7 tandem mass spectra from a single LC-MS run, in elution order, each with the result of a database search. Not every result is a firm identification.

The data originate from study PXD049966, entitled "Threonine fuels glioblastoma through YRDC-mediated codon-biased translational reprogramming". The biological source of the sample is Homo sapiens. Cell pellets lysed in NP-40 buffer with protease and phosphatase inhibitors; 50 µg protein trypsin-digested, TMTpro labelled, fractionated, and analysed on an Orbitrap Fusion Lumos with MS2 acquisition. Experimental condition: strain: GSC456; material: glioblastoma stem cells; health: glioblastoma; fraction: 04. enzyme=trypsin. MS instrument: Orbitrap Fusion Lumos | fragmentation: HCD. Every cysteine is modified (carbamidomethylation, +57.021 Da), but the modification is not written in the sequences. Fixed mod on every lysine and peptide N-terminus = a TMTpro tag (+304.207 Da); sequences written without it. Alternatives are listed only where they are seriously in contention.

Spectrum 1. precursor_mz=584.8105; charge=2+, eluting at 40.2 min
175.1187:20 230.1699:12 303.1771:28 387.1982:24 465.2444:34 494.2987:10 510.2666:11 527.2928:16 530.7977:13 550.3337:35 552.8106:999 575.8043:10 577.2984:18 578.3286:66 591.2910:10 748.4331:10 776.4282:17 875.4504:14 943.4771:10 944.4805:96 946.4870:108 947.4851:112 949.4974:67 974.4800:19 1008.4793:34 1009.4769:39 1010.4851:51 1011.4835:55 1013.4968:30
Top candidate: CIPTM[Oxidation]AR
Confidence: more likely than not, 65%
Observed mass: 1167.606 Da
Fragment matches: 175.12: y1; 591.29: y5; 465.24: b1; 578.33: b2; 776.43: b4; 527.29: y5-64; 550.33: a2; 748.43: a4; 552.81: precursor-64^2; 575.80: precursor-18^2

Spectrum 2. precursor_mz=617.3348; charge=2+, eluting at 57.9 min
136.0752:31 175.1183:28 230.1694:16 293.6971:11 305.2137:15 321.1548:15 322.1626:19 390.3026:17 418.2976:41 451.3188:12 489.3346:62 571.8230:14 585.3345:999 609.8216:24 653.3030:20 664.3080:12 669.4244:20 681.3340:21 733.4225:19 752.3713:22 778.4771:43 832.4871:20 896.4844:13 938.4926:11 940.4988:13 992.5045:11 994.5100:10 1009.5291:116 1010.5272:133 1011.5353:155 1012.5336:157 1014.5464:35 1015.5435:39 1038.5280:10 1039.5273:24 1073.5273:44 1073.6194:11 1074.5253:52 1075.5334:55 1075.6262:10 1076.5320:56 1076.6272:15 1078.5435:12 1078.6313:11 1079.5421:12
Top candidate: LAPM[Oxidation]YYR
Confidence: more likely than not, 80%
Observed mass: 1232.655 Da
Fragment matches: 175.12: y1; 418.30: b1; 489.33: b2; 733.42: b4; 896.48: b5; 321.15: y2-17; 681.33: y5-64; 752.37: y6-64; 669.42: b4-64; 832.49: b5-64; 390.30: a1; 585.33: precursor-64^2; 136.08: Y immonium; 305.21: tag ion

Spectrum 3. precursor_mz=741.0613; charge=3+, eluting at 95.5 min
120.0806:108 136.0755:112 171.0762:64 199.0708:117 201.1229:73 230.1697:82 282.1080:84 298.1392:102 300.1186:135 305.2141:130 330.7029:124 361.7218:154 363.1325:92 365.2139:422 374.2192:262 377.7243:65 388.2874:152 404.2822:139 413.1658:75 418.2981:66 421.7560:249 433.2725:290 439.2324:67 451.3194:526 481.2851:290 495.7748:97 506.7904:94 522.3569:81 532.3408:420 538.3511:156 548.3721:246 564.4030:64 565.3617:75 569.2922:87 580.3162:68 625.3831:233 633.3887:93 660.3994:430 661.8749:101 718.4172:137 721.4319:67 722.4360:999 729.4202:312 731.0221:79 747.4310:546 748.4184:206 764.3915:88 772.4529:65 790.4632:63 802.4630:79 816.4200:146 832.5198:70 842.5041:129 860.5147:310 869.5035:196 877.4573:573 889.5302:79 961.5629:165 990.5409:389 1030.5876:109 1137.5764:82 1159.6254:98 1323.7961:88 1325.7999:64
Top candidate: NITDEIM[Oxidation]SQFPSSK
Confidence: almost certain, 98%
Bonds covered: 11 of 13
Observed mass: 2220.162 Da
Peptide ends: one end was not made by the enzyme
Fragment matches: 451.32: y1; 538.35: y2; 625.38: y3; 722.44: y4; 361.72: y4^2; 869.50: y5; 532.34: b2; 633.39: b3; 748.42: b4; 877.46: b5; 990.54: b6; 1137.58: b7; 363.13: int(M[Oxidation]SQ); 120.08: F immonium; 305.21: tag ion

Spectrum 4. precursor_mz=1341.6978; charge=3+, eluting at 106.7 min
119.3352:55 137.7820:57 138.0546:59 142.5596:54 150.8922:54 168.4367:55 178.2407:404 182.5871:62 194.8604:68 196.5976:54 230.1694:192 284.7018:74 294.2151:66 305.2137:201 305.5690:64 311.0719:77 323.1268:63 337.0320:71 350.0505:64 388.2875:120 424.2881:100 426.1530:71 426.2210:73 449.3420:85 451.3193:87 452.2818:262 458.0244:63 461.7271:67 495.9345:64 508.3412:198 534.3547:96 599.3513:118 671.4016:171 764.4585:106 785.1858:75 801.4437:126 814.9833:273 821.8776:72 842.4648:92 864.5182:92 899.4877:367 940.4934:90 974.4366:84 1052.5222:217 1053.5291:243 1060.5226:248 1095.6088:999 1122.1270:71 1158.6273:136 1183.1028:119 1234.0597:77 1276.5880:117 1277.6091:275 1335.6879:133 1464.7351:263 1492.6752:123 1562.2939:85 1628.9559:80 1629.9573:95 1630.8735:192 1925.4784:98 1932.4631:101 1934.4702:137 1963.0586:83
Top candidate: FFTTGSDSESESSLSGEELVTKPVGGNYGK selected as M+1
Confidence: almost certain, 99%
Bonds covered: 16 of 29
Observed mass: 4022.072 Da (M+1 peak)
Fragment matches: 451.32: y1; 508.34: y2; 671.40: y3; 842.46: y5; 899.49: y6; 1095.61: y8; 764.46: y9^2; 1628.96: y10; 814.98: y10^2; 864.52: y11^2; 1122.13: y16^2; 452.28: b1; 599.35: b2; 801.44: b4; 1060.52: b7; 1276.59: b9; 1492.68: b11; 1562.29: b24^2; 424.29: a1; 1335.69: precursor-17^3; 534.35: int(TK); 305.21: tag ion; 1629.96: y10+i

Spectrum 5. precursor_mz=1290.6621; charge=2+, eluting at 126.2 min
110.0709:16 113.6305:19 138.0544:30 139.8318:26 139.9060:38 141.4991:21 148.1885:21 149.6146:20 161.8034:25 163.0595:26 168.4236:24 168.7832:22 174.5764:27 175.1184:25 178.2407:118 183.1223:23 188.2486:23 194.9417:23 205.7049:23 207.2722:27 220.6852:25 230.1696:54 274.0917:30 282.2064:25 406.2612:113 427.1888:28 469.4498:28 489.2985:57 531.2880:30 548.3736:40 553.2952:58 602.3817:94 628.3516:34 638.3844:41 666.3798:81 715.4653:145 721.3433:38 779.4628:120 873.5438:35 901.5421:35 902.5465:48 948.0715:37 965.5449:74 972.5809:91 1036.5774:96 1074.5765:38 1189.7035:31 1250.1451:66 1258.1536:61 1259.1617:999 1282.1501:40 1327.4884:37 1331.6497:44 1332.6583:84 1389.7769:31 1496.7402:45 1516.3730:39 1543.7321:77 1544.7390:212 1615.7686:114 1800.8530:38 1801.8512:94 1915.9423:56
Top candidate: TM[Oxidation]ILWAPDEESGVWLEQVR selected as M+1
Confidence: almost certain, 99%
Bonds covered: 9 of 18
Observed mass: 2579.310 Da (M+1 peak)
Fragment matches: 175.12: y1; 531.29: y4; 1331.65: y11; 1543.73: y13; 1800.85: y15; 406.26: b1; 553.30: b2; 666.38: b3; 779.46: b4; 965.54: b5; 1036.58: b6; 489.30: b2-64; 602.38: b3-64; 715.47: b4-64; 901.54: b5-64; 972.58: b6-64; 638.38: a3; 1258.15: precursor-64^2; 902.55: b5-64+i; 1332.66: y11+i; 1544.74: y13+i; 1801.85: y15+i

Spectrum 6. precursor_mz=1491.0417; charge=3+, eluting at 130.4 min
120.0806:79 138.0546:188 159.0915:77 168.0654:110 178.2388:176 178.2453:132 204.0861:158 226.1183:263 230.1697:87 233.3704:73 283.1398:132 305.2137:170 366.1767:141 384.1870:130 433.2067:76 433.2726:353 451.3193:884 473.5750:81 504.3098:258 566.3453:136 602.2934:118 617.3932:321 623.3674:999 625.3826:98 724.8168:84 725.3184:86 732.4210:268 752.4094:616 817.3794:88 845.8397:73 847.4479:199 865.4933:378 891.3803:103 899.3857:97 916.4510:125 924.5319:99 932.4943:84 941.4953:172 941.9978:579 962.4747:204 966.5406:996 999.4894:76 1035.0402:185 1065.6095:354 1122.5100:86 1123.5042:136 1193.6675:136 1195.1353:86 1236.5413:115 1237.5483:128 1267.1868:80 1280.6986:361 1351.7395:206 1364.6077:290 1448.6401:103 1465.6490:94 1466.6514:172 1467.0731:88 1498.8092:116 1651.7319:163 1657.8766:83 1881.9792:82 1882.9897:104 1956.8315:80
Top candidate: QAIDDDCNQTGQM[Oxidation]TAGFLDWPQGTFASQVTLEGDK selected as M+2
Confidence: more likely than not, 70%
Not ruled out: QAIDDDCNQTGQ[Deamidated]M[Oxidation]TAGFLDWPQGTFASQVTLEGDK selected as M+1 (less likely, 15%); QAIDDDCNQTGQMTAGFLDW[Oxidation]PQGTFASQVTLEGDK selected as M+2 (less likely, 10%)
Observed mass: 4470.103 Da (M+2 peak)
Fragment matches, taking the likeliest candidate: 451.32: y1; 566.35: y2; 623.37: y3; 752.41: y4; 865.49: y5; 966.54: y6; 1065.61: y7; 1193.67: y8; 1280.70: y9; 1351.74: y10; 1498.81: y11; 1881.98: y15; 941.50: y15^2; 433.27: b1; 504.31: b2; 617.39: b3; 732.42: b4; 847.45: b5; 962.47: b6; 1122.51: b7; 1236.54: b8; 1364.61: b9; 1465.65: b10; 932.49: y15-18^2; 226.12: int(PQ); 283.14: int(PQG); 384.19: int(PQGT); 433.21: int(GFLD); 602.29: int(PQGTFA); 120.08: F immonium; 159.09: W immonium; 305.21: tag ion; 942.00: y15^2+i; 1123.50: b7+i; 1237.55: b8+i; 1466.65: b10+i; 1882.99: y15+i

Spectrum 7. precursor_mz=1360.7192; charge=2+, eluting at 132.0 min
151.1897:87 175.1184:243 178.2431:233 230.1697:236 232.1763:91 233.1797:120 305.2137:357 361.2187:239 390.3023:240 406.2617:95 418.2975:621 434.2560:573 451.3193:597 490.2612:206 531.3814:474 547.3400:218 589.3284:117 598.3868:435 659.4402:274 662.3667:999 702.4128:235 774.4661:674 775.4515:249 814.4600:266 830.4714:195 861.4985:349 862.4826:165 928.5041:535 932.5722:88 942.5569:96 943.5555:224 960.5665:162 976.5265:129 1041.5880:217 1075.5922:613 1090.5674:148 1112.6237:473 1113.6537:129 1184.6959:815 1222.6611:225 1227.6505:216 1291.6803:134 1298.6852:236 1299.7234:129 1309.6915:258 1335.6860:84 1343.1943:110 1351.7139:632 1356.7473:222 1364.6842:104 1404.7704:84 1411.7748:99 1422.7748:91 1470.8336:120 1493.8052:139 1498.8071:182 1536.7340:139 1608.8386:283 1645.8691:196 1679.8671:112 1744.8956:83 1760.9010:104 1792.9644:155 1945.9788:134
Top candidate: ELDLSNNCLGDAGILQLVESVR selected as M+1
Confidence: almost certain, 99%
Bonds covered: 18 of 21
Observed mass: 2719.424 Da (M+1 peak)
Fragment matches: 175.12: y1; 361.22: y3; 490.26: y4; 589.33: y5; 702.41: y6; 830.47: y7; 943.56: y8; 1113.65: y10; 1184.70: y11; 1299.72: y12; 1356.75: y13; 434.26: b1; 547.34: b2; 662.37: b3; 775.45: b4; 862.48: b5; 976.53: b6; 1090.57: b7; 406.26: a1; 305.21: tag ion